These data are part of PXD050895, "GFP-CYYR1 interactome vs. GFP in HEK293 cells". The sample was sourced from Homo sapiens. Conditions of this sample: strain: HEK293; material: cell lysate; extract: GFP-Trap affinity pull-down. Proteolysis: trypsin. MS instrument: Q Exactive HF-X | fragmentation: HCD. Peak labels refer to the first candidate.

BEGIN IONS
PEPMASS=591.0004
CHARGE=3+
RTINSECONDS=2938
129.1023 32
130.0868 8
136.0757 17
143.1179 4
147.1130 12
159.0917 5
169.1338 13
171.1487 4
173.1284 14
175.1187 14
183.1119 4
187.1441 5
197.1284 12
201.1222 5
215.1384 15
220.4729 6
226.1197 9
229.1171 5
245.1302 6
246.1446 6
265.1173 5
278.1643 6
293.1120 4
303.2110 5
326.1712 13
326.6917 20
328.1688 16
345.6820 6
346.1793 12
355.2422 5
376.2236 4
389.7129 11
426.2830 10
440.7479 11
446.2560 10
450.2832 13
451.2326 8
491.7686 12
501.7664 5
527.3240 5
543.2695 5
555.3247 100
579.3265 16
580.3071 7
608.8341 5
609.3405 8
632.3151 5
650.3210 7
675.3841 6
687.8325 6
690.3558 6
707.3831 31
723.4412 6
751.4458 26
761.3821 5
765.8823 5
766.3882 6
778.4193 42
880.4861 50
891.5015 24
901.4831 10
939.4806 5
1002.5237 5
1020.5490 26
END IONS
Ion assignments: b(5) = 555.3247 | b(8) = 880.4861 | y(6) = 778.4193 | y(1)-H2O = 129.1023 | y(5) = 707.3831 | y(8) = 1020.5490 | b(7) = 751.4458 | y(7) = 891.5015 | b(6)^2 = 326.6917 | y(4) = 579.3265 | int. EPV = 326.1712 | y(3) = 450.2832 | int. PV-CO = 169.1338 | y(1) = 147.1130 | int. PV = 197.1284 | b(8)^2 = 440.7479 | y(6)^2 = 389.7129 | y(7)^2 = 446.2560 | b(4) = 426.2830 | y(1)-NH3 = 130.0868 | y(5)-NH3 = 690.3558 | b(5)^2 = 278.1643 | y(5)-NH3^2 = 345.6820 | int. VE-CO = 201.1222 | y(8)-H2O^2 = 501.7664 | int. VE = 229.1171 | y(8)-H2O = 1002.5237 | y(6)-NH3 = 761.3821 | y(2) = 303.2110 | y(10)^2 = 608.8341 | b(3) = 355.2422 | b(7)^2 = 376.2236
Top candidate: RVVAEPVELAQEFRK (prob. 99%)
Formula: C79H131N23O23; Backbone bonds with an ion: 12 of 14; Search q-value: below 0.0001; From protein: NADH dehydrogenase [ubiquinone] iron-sulfur protein 3, mitochondrial (NDUFS3, O75489); Position in protein: 218-232; Precursor neutral mass: 1769.979 Da